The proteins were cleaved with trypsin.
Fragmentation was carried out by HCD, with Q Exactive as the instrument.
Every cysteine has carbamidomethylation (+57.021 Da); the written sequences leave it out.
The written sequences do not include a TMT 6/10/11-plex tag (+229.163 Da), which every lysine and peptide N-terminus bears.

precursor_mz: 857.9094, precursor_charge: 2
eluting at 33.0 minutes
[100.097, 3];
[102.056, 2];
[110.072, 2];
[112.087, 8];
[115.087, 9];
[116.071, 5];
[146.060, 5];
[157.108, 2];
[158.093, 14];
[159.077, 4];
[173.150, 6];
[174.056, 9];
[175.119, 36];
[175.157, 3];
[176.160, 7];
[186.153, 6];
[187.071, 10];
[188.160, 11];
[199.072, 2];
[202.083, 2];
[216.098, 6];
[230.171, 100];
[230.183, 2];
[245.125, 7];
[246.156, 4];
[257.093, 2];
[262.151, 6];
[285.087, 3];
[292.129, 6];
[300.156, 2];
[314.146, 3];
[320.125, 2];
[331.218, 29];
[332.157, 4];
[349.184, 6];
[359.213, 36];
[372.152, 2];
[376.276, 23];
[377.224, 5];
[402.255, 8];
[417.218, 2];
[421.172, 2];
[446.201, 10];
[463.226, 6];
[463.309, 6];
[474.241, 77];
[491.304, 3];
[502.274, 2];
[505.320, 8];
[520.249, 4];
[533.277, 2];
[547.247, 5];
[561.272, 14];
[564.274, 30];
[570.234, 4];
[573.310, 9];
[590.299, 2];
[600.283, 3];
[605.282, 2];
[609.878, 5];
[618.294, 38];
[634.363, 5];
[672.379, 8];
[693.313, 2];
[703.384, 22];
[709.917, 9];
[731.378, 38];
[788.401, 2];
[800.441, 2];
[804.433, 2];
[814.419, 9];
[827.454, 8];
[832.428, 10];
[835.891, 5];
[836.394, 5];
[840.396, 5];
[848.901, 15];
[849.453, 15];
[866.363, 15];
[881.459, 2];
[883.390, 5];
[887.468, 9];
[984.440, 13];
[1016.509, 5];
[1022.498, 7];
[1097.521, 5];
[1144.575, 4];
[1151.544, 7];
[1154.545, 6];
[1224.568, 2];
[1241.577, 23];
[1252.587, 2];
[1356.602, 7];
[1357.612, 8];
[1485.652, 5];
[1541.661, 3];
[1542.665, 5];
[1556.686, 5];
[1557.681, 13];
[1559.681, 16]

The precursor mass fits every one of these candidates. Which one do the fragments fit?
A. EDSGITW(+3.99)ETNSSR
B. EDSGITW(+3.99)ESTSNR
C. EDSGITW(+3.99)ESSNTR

(A)
Count of matched b and y ions: 21 for A, 17 for B and 17 for C.

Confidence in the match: highly likely, 90%
Peak annotations:
  102.056 imm E
  112.087 imm R-NH3
  157.108 y1-H2O
  158.093 y1-NH3
  175.119 y1
  202.083 int NS
  216.098 int TN
  230.171 tag ion
  245.125 y2-NH3
  262.151 y2
  292.129 int TW(+3.99)
  320.125 int W(+3.99)E
  331.218 a1
  332.157 y3-NH3
  349.184 y3
  359.213 b1
  421.172 int TW(+3.99)E
  446.201 y4-NH3
  463.226 y4
  474.241 b2
  533.277 a3
  547.247 y5-NH3
  561.272 b3
  564.274 y5
  590.299 a4
  600.283 b4-H2O
  618.294 b4
  693.313 y6
  703.384 a5
  731.378 b5
  804.433 a6
  814.419 b6-H2O
  832.428 b6
  848.901 precursor-H2O^2
  866.363 y7-NH3
  883.390 y7
  984.440 y8
  1022.498 b7
  1097.521 y9
  1151.544 b8
  1154.545 y10
  1241.577 y11
  1252.587 b9
  1356.602 y12
  1357.612 y12 iso1